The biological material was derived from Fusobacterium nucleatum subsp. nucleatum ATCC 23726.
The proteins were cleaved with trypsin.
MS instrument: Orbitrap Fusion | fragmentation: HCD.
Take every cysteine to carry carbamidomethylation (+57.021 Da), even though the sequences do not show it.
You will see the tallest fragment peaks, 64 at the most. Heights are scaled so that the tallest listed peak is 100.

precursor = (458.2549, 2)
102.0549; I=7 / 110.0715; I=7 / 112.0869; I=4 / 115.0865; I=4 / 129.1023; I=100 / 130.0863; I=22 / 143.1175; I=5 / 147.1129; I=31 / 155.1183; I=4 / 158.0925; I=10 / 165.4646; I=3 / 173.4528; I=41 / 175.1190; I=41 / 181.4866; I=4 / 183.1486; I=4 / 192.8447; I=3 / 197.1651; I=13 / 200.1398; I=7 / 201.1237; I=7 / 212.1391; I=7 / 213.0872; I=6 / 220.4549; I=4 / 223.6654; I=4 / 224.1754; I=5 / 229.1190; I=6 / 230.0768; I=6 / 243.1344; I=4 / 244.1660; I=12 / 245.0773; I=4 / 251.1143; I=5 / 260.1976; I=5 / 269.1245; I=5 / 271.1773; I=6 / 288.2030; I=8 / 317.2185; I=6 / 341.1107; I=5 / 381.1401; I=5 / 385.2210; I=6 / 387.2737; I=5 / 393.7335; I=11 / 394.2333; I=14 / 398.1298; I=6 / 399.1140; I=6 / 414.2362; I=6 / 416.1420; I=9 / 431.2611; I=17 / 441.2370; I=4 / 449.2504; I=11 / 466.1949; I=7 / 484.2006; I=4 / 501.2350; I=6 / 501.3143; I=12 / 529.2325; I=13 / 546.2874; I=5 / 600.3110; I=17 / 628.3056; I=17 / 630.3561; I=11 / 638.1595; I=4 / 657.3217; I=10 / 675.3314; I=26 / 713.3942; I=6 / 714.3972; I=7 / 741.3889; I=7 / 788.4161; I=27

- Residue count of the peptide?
  Residue count: 7.

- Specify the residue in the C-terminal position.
  Arginine, i.e. R.

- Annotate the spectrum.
  - y1, 175.1190
- b5, 628.3056
- a5, 600.3110
- b4, 529.2325
- y4, 501.3143
- y6²⁺, 393.7335
- y5, 630.3561
- p-H2O²⁺, 449.2504
- y1-NH3, 158.0925
- y2, 288.2030
- a1, 102.0549
- b6, 741.3889
- y2-NH3, 271.1773
- y6-NH3²⁺, 385.2210
- a6, 713.3942
- y3, 387.2737
- b2-NH3, 269.1245
- imm. R-NH3, 112.0869

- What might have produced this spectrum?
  {"ERENVIR": "99%"}

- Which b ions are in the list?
  b4, b5 and b6.

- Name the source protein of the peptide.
  Amidinotransferase (HMPREF0397_0388, D5RB03), residues 219 to 225.